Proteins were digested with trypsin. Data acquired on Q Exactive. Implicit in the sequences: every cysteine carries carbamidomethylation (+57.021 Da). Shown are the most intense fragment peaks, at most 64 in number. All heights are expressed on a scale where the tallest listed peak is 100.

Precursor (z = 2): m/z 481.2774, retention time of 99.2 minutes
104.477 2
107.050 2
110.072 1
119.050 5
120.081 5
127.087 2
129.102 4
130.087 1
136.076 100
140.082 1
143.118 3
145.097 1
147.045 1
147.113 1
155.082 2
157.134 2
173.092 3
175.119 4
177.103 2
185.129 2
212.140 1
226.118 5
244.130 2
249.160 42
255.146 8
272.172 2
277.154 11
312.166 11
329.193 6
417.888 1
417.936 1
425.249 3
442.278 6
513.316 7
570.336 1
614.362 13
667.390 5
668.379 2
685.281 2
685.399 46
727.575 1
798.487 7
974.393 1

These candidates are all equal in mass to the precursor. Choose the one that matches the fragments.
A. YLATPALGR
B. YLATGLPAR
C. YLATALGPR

C, YLATALGPR.

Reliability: 99%
Marked peaks:
- 175.12: y(1) +R
- 272.17: y(2) +P
- 329.19: y(3) +G
- 442.28: y(4) +L
- 513.32: y(5) +A
- 614.36: y(6) +T
- 685.40: y(7) +A
- 798.49: y(8) +L
- 277.15: b(2) +YL
- 255.15: y(2)-NH3
- 312.17: y(3)-NH3
- 425.25: y(4)-NH3
- 667.39: y(7)-H2O
- 668.38: y(7)-NH3
- 249.16: a(2)
- 127.09: int(GP-CO)
- 145.10: int(AT-CO)
- 155.08: int(GP)
- 157.13: int(LA-CO)
- 173.09: int(AT)
- 185.13: int(LA)
- 226.12: int(ATA-H2O)
- 244.13: int(ATA)
- 136.08: immonium Y